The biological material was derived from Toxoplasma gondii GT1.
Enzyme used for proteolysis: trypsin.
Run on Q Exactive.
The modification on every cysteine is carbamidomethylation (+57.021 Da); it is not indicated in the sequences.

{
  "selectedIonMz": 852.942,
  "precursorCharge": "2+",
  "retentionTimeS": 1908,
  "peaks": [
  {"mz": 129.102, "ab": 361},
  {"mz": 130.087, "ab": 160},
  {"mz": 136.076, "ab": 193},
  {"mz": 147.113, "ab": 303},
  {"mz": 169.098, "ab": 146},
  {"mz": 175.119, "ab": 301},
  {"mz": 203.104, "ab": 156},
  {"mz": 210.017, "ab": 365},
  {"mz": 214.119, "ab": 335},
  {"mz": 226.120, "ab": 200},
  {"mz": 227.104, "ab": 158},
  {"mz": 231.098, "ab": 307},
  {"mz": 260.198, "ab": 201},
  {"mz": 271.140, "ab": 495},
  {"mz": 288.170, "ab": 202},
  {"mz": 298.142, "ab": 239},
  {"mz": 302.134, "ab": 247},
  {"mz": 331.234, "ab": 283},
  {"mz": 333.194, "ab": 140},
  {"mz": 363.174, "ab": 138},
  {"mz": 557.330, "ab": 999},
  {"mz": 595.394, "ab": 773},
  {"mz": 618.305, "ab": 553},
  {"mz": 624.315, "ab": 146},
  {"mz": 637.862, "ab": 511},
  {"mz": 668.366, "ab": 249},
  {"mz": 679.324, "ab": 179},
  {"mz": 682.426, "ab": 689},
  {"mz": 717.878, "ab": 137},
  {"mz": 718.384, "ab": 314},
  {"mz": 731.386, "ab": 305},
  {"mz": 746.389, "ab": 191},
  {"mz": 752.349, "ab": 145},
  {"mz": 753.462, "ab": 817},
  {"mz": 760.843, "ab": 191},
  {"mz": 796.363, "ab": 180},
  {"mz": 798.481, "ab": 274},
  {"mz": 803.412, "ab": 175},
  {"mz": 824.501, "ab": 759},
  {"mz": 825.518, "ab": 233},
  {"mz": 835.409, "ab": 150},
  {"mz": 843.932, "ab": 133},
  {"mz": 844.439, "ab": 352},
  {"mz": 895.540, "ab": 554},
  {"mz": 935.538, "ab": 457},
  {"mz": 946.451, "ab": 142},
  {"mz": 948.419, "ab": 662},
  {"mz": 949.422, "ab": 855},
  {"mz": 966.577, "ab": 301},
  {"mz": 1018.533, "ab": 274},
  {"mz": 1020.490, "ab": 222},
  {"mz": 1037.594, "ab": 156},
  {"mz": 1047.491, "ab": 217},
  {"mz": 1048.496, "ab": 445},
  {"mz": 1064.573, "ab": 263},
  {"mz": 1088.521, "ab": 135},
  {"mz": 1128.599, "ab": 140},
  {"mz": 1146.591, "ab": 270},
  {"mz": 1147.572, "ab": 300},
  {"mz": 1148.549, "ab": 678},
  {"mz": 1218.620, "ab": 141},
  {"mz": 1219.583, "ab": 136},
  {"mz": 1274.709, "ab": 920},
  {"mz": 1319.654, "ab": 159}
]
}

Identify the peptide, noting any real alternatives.
- VNGCPLEHLQPEALK [near certain]

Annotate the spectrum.
129.102 y1-H2O; 130.087 y1-NH3; 147.113 y1; 214.119 b2; 260.198 y2; 271.140 b3; 298.142 internal PEA; 331.234 y3; 557.330 y5; 637.862 y11²⁺; 668.366 y6-NH3; 679.324 b12-NH3²⁺; 717.878 y12²⁺; 746.389 y13²⁺; 752.349 b7-H2O; 798.481 y7; 803.412 y14²⁺; 843.932 parent-H2O²⁺; 844.439 parent-NH3²⁺; 935.538 y8; 1020.490 b9; 1064.573 y9; 1148.549 b10; 1274.709 y11

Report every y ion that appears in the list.
y1, y2, y3, y5, y7, y8, y9, y11, y12, y13 and y14.

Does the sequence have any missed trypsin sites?
Count: 0.